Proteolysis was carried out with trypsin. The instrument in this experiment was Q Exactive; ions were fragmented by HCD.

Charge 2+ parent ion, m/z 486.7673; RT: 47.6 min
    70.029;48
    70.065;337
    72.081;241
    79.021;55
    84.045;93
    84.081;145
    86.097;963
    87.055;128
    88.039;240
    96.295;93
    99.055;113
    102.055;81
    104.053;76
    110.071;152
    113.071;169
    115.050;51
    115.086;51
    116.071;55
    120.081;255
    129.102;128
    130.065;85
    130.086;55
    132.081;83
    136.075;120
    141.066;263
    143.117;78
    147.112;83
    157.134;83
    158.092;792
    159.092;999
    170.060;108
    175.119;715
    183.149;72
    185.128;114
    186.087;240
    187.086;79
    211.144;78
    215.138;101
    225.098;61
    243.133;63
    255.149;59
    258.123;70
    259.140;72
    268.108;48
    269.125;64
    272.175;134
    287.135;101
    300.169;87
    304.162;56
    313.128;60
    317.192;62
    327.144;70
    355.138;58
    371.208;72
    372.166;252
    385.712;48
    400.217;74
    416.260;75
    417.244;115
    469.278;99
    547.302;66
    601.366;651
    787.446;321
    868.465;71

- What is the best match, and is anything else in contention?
  1. NAWLALER (99%)

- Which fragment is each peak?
  imm. E-H2O 84.045
imm. L/I 86.097
a1 87.055
imm. E 102.055
internal LA-CO 157.134
a2 158.092
imm. W 159.092
y1 175.119
internal LA 185.128
b2 186.087
internal LE-CO 215.138
internal LE 243.133
internal AW 258.123
internal WL-CO 272.175
y2-NH3 287.135
internal WL 300.169
y2 304.162
b3-NH3 355.138
internal AWL 371.208
b3 372.166
y6-NH3++ 385.712
y3-NH3 400.217
y3 417.244
y5 601.366
y6 787.446

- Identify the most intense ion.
  You are looking at imm. W at m/z 159.092, which corresponds to the immonium ion of tryptophan.

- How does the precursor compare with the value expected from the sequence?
  Theory gives m/z 486.7667; the error is then +1.2 ppm.